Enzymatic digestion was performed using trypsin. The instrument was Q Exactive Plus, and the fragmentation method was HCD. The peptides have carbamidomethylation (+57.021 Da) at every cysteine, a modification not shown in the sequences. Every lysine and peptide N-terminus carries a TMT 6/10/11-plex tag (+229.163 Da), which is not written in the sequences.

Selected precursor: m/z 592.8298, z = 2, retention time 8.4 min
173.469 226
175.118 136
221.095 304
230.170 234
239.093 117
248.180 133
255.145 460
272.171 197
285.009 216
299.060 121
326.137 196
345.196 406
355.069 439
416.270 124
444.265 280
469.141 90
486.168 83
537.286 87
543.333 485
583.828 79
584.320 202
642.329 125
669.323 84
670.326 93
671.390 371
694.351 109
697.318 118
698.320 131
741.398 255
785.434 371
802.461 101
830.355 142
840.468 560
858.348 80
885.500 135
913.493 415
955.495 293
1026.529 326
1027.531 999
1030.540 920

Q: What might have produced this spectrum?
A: DVVQNQPR (confident)

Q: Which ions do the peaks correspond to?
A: 840.468 = y7, 543.333 = b3, 255.145 = y2-NH3, 913.493 = b6, 345.196 = b1, 785.434 = b5, 671.390 = b4, 444.265 = b2, 741.398 = y6, 230.170 = whole tag, 584.320 = prec-NH3++, 272.171 = y2, 175.118 = y1, 885.500 = a6, 642.329 = y5, 416.270 = a2, 583.828 = prec-H2O++